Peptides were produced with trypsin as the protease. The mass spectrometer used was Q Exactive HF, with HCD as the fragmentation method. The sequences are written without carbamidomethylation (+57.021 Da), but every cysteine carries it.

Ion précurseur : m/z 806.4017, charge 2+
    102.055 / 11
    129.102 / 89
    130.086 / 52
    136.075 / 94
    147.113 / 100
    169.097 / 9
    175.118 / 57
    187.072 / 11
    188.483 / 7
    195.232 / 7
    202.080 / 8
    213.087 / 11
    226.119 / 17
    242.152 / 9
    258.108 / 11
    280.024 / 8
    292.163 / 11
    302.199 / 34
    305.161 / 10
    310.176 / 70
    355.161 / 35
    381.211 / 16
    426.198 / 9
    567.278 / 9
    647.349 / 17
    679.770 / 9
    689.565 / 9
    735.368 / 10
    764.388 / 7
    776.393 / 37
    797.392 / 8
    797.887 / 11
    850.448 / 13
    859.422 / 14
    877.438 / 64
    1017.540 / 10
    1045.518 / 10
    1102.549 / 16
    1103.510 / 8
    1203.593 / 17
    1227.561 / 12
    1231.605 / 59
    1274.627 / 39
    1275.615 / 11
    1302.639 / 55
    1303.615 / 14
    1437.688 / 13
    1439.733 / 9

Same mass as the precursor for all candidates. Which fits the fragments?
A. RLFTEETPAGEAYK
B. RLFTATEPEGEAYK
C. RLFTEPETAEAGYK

Final answer: A, RLFTEETPAGEAYK.

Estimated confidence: 99%
Peak annotations: y1 147.113, y2 310.176, y3 381.211, y5 567.278, y7 735.368, b5 647.349, b6 776.393, b7 877.438, b9 1045.518, b10 1102.549, b11 1231.605, b12 1302.639, y1-H2O 129.102, y1-NH3 130.086, y2-H2O 292.163, y13-H2O 1437.688, b7-H2O 859.422, a9 1017.540, a11 1203.593, precursor-H2O^2 797.392, precursor-NH3^2 797.887, int(PA) 169.097, int(GE) 187.072, int(PAG) 226.119, int(AGE) 258.108, int(PAGE) 355.161, int(PAGEA) 426.198, imm(E) 102.055, imm(Y) 136.075